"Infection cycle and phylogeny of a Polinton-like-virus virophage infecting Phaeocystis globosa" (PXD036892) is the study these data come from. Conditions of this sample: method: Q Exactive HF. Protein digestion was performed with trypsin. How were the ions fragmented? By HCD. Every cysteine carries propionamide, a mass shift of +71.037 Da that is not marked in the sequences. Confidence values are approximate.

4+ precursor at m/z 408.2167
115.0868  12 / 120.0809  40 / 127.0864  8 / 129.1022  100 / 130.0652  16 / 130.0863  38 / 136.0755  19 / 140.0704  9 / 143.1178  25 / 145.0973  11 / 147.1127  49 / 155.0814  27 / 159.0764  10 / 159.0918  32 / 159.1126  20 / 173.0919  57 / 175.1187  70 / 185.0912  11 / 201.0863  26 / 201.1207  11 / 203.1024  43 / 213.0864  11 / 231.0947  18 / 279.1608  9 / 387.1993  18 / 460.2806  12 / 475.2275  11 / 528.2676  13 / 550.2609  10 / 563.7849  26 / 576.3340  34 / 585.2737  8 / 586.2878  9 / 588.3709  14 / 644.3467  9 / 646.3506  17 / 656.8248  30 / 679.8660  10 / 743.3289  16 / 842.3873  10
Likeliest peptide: AEAAGREEEVKEALK
Confidence: 0.90
Calculated mass: 1628.8370 Da
Mass error: +0.4 ppm
Explained intensity: 34%
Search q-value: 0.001
Protein match: aspartate--tRNA ligase (PANT1444_LOCUS3949, A0A7S0E792)
Protein positions: 247-261
Neutral mass: 1628.838 Da
Order taken from the database: A1-E2, G5-V10, E12-L14
Matched peaks: y1-H2O 129.1022, y1-NH3 130.0863, y1 147.1127, a2 173.0919, b2 201.0863, y4 460.2806, y5 588.3709, y11++ 644.3467, y12++ 679.8660